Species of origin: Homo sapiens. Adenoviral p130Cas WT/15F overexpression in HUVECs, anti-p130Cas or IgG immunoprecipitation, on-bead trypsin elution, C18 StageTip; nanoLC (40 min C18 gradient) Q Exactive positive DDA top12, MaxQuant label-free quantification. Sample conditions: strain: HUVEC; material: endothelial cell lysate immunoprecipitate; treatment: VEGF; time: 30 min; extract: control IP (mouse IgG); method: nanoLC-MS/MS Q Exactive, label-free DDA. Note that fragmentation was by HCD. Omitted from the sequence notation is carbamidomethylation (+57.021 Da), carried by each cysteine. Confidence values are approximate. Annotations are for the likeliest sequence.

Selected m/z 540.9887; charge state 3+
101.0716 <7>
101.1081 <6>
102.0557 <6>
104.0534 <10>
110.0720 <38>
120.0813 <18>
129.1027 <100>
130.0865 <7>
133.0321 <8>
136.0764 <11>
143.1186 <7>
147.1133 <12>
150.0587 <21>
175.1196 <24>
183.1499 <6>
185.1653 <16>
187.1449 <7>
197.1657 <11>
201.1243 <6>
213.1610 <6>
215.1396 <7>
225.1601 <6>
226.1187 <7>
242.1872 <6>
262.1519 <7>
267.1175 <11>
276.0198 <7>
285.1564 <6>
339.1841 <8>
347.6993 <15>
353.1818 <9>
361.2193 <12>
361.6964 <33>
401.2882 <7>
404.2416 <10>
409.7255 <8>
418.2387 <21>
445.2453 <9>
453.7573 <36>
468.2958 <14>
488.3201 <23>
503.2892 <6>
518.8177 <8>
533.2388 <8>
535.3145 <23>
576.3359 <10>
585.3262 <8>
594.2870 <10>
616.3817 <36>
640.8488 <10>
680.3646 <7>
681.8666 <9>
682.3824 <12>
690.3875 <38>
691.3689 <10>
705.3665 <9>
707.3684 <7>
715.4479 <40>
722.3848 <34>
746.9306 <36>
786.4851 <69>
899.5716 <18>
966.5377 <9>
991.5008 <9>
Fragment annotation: 175.1196 (y1+ +R) | 401.2882 (y3+ +LI) | 488.3201 (y4+ +S) | 616.3817 (y5+ +Q) | 715.4479 (y6+ +V) | 786.4851 (y7+ +A) | 899.5716 (y8+ +L) | 518.8177 (y9++ +H) | 576.3359 (y10++ +D) | 640.8488 (y11++ +E) | 690.3875 (y12++ +V) | 746.9306 (y13++ +L) | 242.1872 (b2+ +KL) | 585.3262 (b5+ +VED) | 722.3848 (b6+ +H) | 361.6964 (b6++) | 418.2387 (b7++ +L) | 453.7573 (b8++ +A) | 503.2892 (b9++ +V) | 225.1601 (b2-NH3+) | 353.1818 (b6-NH3++) | 409.7255 (b7-NH3++) | 445.2453 (b8-NH3++) | 101.1081 (a1+) | 535.3145 (precursor-NH3+++) | 185.1653 (internal LV-CO) | 201.1243 (internal SL) | 213.1610 (internal LV) | 101.0716 (Q immonium) | 102.0557 (E immonium) | 110.0720 (H immonium)
Proposed sequence: KLVEDHLAVQSLIR (0.99)
Molecular formula: C72H125N21O21
Calculated monoisotopic mass: 1619.9359 Da
Error: +5.2 ppm
Precursor neutral mass: 1619.944 Da